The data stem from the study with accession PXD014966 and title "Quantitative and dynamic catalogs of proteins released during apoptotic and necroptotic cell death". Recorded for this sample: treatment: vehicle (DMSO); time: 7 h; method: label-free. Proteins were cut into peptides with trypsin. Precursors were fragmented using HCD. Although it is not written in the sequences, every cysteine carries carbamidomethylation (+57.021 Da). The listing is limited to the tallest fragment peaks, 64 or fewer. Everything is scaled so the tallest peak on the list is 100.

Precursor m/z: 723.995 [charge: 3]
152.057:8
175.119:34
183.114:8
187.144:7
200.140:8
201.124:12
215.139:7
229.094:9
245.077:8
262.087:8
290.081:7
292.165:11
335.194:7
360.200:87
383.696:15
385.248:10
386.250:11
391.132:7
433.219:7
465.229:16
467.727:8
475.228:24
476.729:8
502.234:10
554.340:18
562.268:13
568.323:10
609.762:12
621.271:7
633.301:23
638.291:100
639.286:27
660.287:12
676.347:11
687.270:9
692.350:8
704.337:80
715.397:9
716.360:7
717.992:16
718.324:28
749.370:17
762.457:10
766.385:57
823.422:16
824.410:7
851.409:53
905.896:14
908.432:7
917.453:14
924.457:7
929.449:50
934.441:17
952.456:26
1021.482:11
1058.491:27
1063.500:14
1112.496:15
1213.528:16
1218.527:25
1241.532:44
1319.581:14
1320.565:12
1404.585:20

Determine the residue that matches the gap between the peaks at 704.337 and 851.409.
The separation is 147.072, consistent with phenylalanine (F) at residue mass 147.068.

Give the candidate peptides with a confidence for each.
  RFEEAAFTCEYKYDGQR (near certain)

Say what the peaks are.
638.291 [y5], 360.200 [y3], 704.337 [b6], 766.385 [y6], 851.409 [b7], 929.449 [y7], 1241.532 [b10], 175.119 [y1], 718.324 [precursor-NH3^3+], 1058.491 [y8], 952.456 [b8], 1218.527 [y9], 475.228 [y4], 633.301 [b5], 1404.585 [b11], 934.441 [b8-H2O], 749.370 [y6-NH3], 465.229 [y7^2+], 717.992 [precursor-H2O^3+], 1213.528 [a10], 1112.496 [b9], 383.696 [y6^2+], 905.896 [b14^2+], 1319.581 [y10], 562.268 [b4], 660.287 [y10^2+], 609.762 [y9^2+], 292.165 [internal YK], 676.347 [a6], 476.729 [b8^2+], 262.087 [internal TC], 467.727 [b8-H2O^2+], 924.457 [a8], 391.132 [internal TCE], 290.081 [internal CE], 621.271 [b10^2+], 433.219 [b3]